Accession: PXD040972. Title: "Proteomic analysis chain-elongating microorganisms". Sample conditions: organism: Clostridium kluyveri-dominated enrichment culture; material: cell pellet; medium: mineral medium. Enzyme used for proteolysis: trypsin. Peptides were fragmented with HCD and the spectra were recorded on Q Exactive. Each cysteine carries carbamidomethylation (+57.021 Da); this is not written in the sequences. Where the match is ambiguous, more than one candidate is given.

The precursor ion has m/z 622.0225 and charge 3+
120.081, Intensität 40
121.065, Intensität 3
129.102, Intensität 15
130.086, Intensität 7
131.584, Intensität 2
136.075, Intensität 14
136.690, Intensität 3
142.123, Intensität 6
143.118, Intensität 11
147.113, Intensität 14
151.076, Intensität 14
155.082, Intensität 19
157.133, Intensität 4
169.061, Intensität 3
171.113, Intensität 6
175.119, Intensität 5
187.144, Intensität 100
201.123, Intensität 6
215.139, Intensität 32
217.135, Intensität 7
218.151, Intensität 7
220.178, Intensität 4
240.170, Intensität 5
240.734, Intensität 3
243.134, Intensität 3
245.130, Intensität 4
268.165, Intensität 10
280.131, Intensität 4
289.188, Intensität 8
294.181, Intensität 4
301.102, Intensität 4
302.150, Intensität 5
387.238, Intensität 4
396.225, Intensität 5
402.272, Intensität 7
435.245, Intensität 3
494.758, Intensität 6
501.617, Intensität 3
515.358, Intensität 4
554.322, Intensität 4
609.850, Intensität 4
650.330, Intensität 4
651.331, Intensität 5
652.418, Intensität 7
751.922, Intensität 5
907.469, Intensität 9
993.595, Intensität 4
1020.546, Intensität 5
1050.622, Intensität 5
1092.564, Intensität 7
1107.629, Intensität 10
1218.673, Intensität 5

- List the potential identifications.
  TIFPGIQGGPLMHIIAAK
Confidence in the match: high

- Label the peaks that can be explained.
  y1 at 147.113; y2 at 218.151; y3 at 289.188; y4 at 402.272; y5 at 515.358; y6 at 652.418; y9 at 993.595; y10 at 1050.622; y11 at 1107.629; y11 2+ at 554.322; y15 2+ at 751.922; b2 at 215.139; y1-H2O at 129.102; y1-NH3 at 130.086; y2-NH3 at 201.123; y12-NH3 at 1218.673; a2 at 187.144; int. GI-CO at 143.118; int. PG at 155.082; int. GI at 171.113; int. FP-CO at 217.135; int. FP at 245.130; int. PGI at 268.165; int. FPG at 302.150; int. PGIQ at 396.225; immonium F at 120.081

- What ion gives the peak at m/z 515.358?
  The signal at m/z 515.358 is annotated y5: the last 5 residues (IIAAK), charge 1+.